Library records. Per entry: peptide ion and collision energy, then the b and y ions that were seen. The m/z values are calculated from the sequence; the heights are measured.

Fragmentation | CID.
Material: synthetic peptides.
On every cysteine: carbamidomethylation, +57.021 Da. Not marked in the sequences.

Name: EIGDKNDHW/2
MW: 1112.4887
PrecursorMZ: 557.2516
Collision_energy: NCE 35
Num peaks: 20
205.097 239 y1
243.134 56 b2
272.142 28 b5 2+
342.156 225 y2
350.164 155 y5 2+
386.677 28 b7 2+
407.678 14 y6 2+
415.182 84 b4
436.188 450 y7 2+
455.207 999 b8 2+
457.183 127 y3
492.730 605 y8 2+
543.277 56 b5
571.226 98 y4
657.320 56 b6
699.321 211 y5
772.347 169 b7
814.348 42 y6
871.369 520 y7
909.406 366 b8

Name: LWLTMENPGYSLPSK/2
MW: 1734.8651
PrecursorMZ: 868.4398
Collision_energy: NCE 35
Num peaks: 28
300.171 220 b2
331.198 639 y3
413.255 90 b3
444.282 160 y4
514.302 160 b4
531.314 340 y5
611.792 20 y11 2+
645.343 170 b5
662.316 30 y12 2+
694.377 120 y6
718.858 270 y13 2+
751.398 90 y7
774.385 210 b6
811.898 160 y14 2+
848.451 999 y8
888.428 200 b7
962.494 689 y9
985.481 40 b8
1042.503 60 b9
1091.537 759 y10
1205.566 290 b10
1222.577 420 y11
1292.598 180 b11
1323.625 689 y12
1405.682 579 b12
1436.709 450 y13
1502.735 30 b13
1589.767 50 b14

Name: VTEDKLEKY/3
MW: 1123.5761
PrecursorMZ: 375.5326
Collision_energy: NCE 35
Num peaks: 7
182.081 20 y1
201.123 100 b2
276.655 20 y4 2+
340.703 20 y5 2+
398.216 70 y6 2+
462.737 440 y7 2+
513.261 999 y8 2+

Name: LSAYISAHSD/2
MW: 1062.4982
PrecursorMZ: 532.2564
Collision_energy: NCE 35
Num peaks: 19
201.123 174 b2
221.077 87 y2
272.160 87 b3
358.136 130 y3
429.173 217 y4
432.198 87 y8 2+
435.224 391 b4
465.738 348 b9 2+
475.714 130 y9 2+
516.205 956 y5
548.308 261 b5
629.289 999 y6
635.340 87 b6
706.377 43 b7
792.352 608 y7
843.436 130 b8
863.389 912 y8
930.468 782 b9
950.421 174 y9

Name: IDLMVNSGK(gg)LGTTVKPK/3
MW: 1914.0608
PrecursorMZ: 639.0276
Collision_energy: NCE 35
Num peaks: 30
229.118 130 b2
244.166 30 y2
342.202 160 b3
365.727 10 y7 2+
372.261 30 y3
422.269 30 y8 2+
471.329 50 y4
473.243 80 b4
536.776 50 b9 2+
543.338 60 y9 2+
571.848 80 y10 2+
572.377 130 y5
593.318 60 b10 2+
615.364 160 y11 2+
621.829 240 b11 2+
672.386 569 y12 2+
673.424 120 y6
686.354 40 b6
721.920 619 y13 2+
722.877 629 b13 2+
730.446 90 y7
772.411 50 b14 2+
773.386 20 b7
787.440 430 y14 2+
830.408 20 b8
836.459 90 b15 2+
843.530 999 y8
884.985 70 b16 2+
901.496 320 y16 2+
1072.546 10 b9

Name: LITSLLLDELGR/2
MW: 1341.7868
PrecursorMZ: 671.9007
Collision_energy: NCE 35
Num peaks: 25
227.175 80 b2
232.140 230 y2
328.223 50 b3
345.224 140 y3
351.693 30 y6 2+
415.255 120 b4
464.777 30 y8 2+
474.267 170 y4
508.293 100 y9 2+
528.339 470 b5
558.817 370 y10 2+
589.294 809 y5
615.359 470 y11 2+
641.423 719 b6
702.378 729 y6
754.507 360 b7
815.462 999 y7
869.534 140 b8
928.546 80 y8
998.577 170 b9
1015.578 170 y9
1111.661 280 b10
1116.626 569 y10
1168.682 100 b11
1229.710 20 y11

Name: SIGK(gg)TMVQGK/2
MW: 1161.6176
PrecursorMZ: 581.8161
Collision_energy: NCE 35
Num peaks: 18
201.123 40 b2
204.134 70 y2
281.655 10 y5 2+
332.193 120 y3
431.261 90 y4
453.247 110 y7 2+
481.758 999 y8 2+
500.283 140 b4
538.300 40 y9 2+
562.302 100 y5
601.330 30 b5
663.349 410 y6
732.371 60 b6
831.439 130 b7
905.487 30 y7
959.498 110 b8
962.509 290 y8
1016.519 20 b9

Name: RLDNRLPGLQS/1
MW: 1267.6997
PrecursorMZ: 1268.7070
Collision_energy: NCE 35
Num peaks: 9
501.267 846 y5
614.351 180 y6
655.363 139 b5
768.448 305 b6
865.500 28 b7
922.522 250 b8
999.522 14 y9
1035.606 819 b9
1163.664 999 b10

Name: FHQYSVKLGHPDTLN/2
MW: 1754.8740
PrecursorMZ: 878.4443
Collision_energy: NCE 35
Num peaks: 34
285.135 290 b2
377.180 20 y7 2+
413.193 260 b3
462.219 20 y4
497.769 10 y9 2+
502.272 20 b8 2+
547.304 30 y10 2+
559.272 509 y5
576.257 140 b4
590.820 30 y11 2+
599.312 40 b10 2+
647.838 40 b11 2+
663.289 80 b5
672.351 30 y12 2+
696.331 110 y6
705.352 380 b12 2+
736.381 260 y13 2+
753.353 220 y7
755.875 70 b13 2+
762.357 250 b6
804.910 130 y14 2+
812.418 999 b14 2+
866.437 150 y8
890.452 60 b7
994.532 290 y9
1003.536 200 b8
1060.557 140 b9
1093.600 130 y10
1180.632 250 y11
1197.616 969 b10
1294.669 20 b11
1343.695 290 y12
1409.696 30 b12
1471.754 190 y13

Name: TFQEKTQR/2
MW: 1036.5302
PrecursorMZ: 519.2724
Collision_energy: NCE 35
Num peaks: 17
175.119 269 y1
249.123 269 b2
266.664 38 y4 2+
303.178 230 y2
331.185 38 y5 2+
368.187 38 b6 2+
377.182 346 b3
395.214 423 y6 2+
404.225 807 y3
468.749 538 y7 2+
506.225 768 b4
532.320 768 y4
634.320 115 b5
661.363 960 y5
735.367 115 b6
789.421 999 y6
863.426 154 b7

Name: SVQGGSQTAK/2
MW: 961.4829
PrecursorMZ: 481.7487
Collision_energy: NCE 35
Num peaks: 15
147.113 10 y1
187.108 110 b2
218.150 20 y2
315.166 110 b3
319.198 30 y3
372.188 40 b4
388.698 999 y8 2+
429.209 20 b5
438.233 30 y9 2+
447.256 20 y4
534.288 30 y5
591.310 80 y6
648.331 410 y7
776.390 250 y8
816.385 20 b9

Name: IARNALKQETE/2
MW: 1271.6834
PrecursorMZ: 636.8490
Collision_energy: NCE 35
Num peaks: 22
249.108 80 y2
341.230 100 b3
378.151 20 y3
384.248 50 b7 2+
409.716 10 y7 2+
448.277 230 b8 2+
455.272 90 b4
466.738 20 y8 2+
506.209 200 y4
512.799 559 b9 2+
526.310 280 b5
544.788 70 y9 2+
563.322 380 b10 2+
580.307 90 y10 2+
639.394 120 b6
747.388 80 y6
767.489 999 b7
818.425 30 y7
895.547 340 b8
932.468 40 y8
1024.590 110 b9
1088.569 20 y9

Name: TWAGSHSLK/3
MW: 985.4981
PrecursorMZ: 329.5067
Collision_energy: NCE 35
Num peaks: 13
147.113 20 y1
242.648 20 y4 2+
260.197 160 y2
286.164 30 y5 2+
288.134 240 b2
314.674 80 y6 2+
320.646 80 b6 2+
347.229 20 y3
350.193 999 y7 2+
416.193 10 b4
420.704 20 b8 2+
443.233 110 y8 2+
571.320 10 y5